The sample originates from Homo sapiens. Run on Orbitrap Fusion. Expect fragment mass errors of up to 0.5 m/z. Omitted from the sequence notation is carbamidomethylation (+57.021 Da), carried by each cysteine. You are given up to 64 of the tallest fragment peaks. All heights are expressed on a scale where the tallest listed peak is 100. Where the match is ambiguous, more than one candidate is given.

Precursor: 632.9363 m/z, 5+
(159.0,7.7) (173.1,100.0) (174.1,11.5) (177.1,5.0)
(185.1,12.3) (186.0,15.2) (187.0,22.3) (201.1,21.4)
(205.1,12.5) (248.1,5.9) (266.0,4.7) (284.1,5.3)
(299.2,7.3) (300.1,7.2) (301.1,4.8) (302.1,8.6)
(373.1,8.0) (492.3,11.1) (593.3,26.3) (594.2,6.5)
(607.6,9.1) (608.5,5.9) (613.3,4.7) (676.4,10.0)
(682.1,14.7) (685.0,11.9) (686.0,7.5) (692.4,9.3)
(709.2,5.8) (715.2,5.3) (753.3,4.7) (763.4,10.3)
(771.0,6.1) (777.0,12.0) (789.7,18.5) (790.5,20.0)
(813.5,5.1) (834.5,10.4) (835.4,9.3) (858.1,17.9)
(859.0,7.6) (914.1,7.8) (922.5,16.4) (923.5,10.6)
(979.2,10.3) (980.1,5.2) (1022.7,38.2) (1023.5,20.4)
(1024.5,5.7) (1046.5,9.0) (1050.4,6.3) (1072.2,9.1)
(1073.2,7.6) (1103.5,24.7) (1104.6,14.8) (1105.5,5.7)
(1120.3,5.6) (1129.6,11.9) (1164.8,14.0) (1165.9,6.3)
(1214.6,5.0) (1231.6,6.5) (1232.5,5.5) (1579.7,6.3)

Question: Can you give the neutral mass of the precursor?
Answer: 3159.645 Da, the result of (m/z minus 1.00728) times 5.

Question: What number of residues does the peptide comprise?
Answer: It contains 30 residues.

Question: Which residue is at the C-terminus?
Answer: Arginine, R.

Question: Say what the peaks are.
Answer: 185.1 (y(1) +R[+10.0083]) | 492.3 (y(4) +GHI) | 593.3 (y(5) +T) | 692.4 (y(6) +V) | 763.4 (y(7) +A) | 834.5 (y(8) +A) | 1046.5 (y(10) +PD) | 1103.5 (y(11) +G) | 1231.6 (y(12) +Q) | 685.0 (y(13)^2 +H) | 789.7 (y(15)^2 +PI) | 858.1 (y(16)^2 +K[+8.0142]) | 922.5 (y(17)^2 +E) | 979.2 (y(18)^2 +I) | 1022.7 (y(19)^2 +S) | 682.1 (y(19)^3) | 1072.2 (y(20)^2 +V) | 1129.6 (y(21)^2 +N) | 753.3 (y(21)^3) | 1164.8 (y(22)^2 +A) | 777.0 (y(22)^3) | 201.1 (b(2) +SI) | 1214.6 (y(12)-NH3) | 1120.3 (y(21)-H2O^2) | 173.1 (a(2)) | 594.2 (y(5) 13C) | 1104.6 (y(11) 13C) | 1232.5 (y(12) 13C)

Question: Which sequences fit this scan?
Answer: SIFGEDALANVSIEK[+8.0142]PIHQGPDAAVTGHIR[+10.0083], 99%

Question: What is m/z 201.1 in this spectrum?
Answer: The ion at m/z 201.1 is b(2), corresponding to the first 2 residues (SI), charge 1+.